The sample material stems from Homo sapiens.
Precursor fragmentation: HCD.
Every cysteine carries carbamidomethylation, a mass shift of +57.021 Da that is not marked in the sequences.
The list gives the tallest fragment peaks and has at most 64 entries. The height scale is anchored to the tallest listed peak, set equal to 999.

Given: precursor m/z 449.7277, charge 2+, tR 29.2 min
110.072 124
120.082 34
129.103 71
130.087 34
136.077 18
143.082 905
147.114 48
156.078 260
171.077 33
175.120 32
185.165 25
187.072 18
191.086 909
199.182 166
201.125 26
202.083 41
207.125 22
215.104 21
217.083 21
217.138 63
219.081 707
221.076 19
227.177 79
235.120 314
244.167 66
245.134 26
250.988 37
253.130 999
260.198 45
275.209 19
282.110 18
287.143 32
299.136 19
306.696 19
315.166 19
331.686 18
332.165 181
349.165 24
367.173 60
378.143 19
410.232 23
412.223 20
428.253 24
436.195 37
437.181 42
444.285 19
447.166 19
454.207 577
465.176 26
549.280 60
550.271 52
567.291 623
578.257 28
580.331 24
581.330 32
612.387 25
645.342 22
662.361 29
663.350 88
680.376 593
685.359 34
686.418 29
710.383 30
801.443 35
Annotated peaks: 253.130: y2 | 191.086: a2 | 219.081: b2 | 567.291: y5 | 680.376: y6 | 454.207: y4 | 235.120: y2-H2O | 156.078: y1 | 332.165: b3 | 199.182: internal-LL-CO | 110.072: immonium H | 663.350: y6-NH3 | 227.177: internal-LL | 217.138: internal-ML-CO | 367.173: y3 | 549.280: y5-H2O | 437.181: y4-NH3 | 202.083: internal-SN | 436.195: y4-H2O | 662.361: y6-H2O | 201.125: internal-LS | 245.134: internal-ML | 349.165: y3-H2O | 428.253: internal-LLSN | 412.223: internal-LSNP | 315.166: internal-LSN | 299.136: internal-SNP | 331.686: y6-H2O 2+
Best match: SMLLSNPH, high, 99%
Calculated mass: 897.4378 Da | Explained intensity: 76% | Backbone bonds with an ion: 6 of 7 | Source protein: Protein DDI1 homolog 1 (DDI1, Q8WTU0) | Location: 148-155